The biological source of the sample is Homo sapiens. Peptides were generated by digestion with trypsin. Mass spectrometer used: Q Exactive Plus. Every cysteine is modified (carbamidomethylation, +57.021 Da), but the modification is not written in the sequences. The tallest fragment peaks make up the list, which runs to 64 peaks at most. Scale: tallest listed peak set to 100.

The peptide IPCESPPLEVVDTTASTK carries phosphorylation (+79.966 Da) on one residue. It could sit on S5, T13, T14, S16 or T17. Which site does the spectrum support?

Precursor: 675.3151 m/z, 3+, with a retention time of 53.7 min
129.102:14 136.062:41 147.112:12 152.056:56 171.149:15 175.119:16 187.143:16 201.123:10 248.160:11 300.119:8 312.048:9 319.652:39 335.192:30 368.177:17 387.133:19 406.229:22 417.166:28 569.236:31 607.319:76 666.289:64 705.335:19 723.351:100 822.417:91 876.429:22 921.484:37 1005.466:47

S5 carries the modification: IPCES(+79.97)PPLEVVDTTASTK. The evidence from y7+ at 723.351, y8+ at 822.417 and y9+ at 921.484 fits S5 and not T13. When tested against y7+ at 723.351, y8+ at 822.417 and y9+ at 921.484, the placement at S5 holds and the placement at T14 does not. When tested against y7+ at 723.351, y8+ at 822.417 and y9+ at 921.484, the placement at S5 holds and the placement at S16 does not.

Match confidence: 0.99
Annotated peaks: 129.102 = y1-H2O+, 147.112 = y1+, 248.160 = y2+, 335.192 = y3+, 387.133 = internal-PCE, 406.229 = y4+, 569.236 = b5-H3PO4+, 666.289 = b6-H3PO4+, 705.335 = y7-H2O+, 723.351 = y7+, 822.417 = y8+, 876.429 = b8-H3PO4+, 921.484 = y9+, 1005.466 = b9-H3PO4+